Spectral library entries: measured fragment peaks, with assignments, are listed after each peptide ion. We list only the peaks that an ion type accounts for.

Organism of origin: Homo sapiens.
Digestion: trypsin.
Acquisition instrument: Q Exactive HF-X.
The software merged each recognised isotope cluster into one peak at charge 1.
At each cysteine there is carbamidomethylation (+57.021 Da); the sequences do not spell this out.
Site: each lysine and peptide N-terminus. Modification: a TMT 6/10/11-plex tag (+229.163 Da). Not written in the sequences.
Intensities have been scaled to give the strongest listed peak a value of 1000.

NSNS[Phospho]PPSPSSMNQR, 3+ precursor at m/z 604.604
```
(112.087,136) (immonium R-NH3)
(175.119,450) (y1)
(230.171,1000) (intact tag)
(344.213,118) (b1)
(431.246,160) (b2)
(545.289,603) (b3)
(614.310,812) (b4-H3PO4)
(635.294,173) (y5)
(711.363,180) (b5-H3PO4)
(722.327,325) (y6)
(819.379,826) (y7)
(906.412,191) (y8)
(985.450,153) (y9-H2O)
(1003.464,302) (y9)
```
Estimated probability: 99%

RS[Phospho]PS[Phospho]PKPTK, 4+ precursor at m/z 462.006
```
(112.087,125) (immonium R-NH3)
(193.639,179) (b1 2+)
(228.150,340) (b2-H3PO4 2+)
(230.170,892) (intact tag)
(376.276,175) (y1)
(455.293,88) (b2-H3PO4)
(477.323,84) (y2)
(525.275,275) (a2)
(552.345,92) (b3-H3PO4)
(553.270,271) (b2)
(574.377,423) (y3)
(719.344,648) (b4-H3PO4)
(931.634,91) (y4)
(1028.687,1000) (y5)
```
Estimated probability: 99%

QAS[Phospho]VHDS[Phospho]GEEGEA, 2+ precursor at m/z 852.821
```
(110.071,506) (immonium H)
(201.087,135) (y2-H2O)
(230.170,216) (intact tag)
(358.228,389) (b1)
(429.266,247) (b2)
(498.287,529) (b3-H3PO4)
(597.356,1000) (b4-H3PO4)
(734.414,856) (b5-H3PO4)
(849.441,930) (b6-H3PO4)
(1016.439,177) (b7-H3PO4)
(1202.504,457) (b9-H3PO4)
(1331.546,198) (b10-H3PO4)
(1388.567,152) (b11-H3PO4)
```
Estimated probability: 99%